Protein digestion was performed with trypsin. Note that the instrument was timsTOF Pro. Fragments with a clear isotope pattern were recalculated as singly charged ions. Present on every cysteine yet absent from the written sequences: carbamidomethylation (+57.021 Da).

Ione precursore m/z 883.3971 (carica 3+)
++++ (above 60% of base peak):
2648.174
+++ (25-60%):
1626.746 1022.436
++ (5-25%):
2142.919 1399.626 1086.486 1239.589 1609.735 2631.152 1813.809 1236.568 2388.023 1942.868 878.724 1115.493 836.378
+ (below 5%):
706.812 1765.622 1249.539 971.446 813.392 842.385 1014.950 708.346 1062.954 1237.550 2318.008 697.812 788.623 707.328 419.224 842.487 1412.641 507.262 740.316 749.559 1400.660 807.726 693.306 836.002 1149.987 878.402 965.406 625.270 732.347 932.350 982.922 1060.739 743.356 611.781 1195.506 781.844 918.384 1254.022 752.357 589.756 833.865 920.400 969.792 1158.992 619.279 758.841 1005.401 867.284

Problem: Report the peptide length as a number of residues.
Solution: Residue count: 23.

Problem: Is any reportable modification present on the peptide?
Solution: Yes, namely hydroxyisobutyrylation on K13.

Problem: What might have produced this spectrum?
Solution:
1. AIAHYEQSADYYK(hib)GEESNSSANK (90%)

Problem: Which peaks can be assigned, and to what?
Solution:
419.224 → y4
625.270 → b11++
697.812 → b12-H2O++
706.812 → b12++
707.328 → y7
781.844 → y13++
813.392 → b7
833.865 → b14-NH3++
836.378 → y8
842.385 → b14++
918.384 → y16++
965.406 → y9
971.446 → b9
1005.401 → y10-NH3
1014.950 → b17++
1022.436 → y10
1062.954 → b18-H2O++
1086.486 → b10
1115.493 → b19++
1149.987 → b20-H2O++
1158.992 → b20++
1236.568 → y11
1249.539 → b11
1399.626 → y12
1609.735 → b13-NH3
1626.746 → b13
2142.919 → b18
2388.023 → b21
2648.174 → prec

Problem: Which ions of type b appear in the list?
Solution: b7, b9, b10, b11, b12, b13, b14, b17, b18, b19, b20 and b21.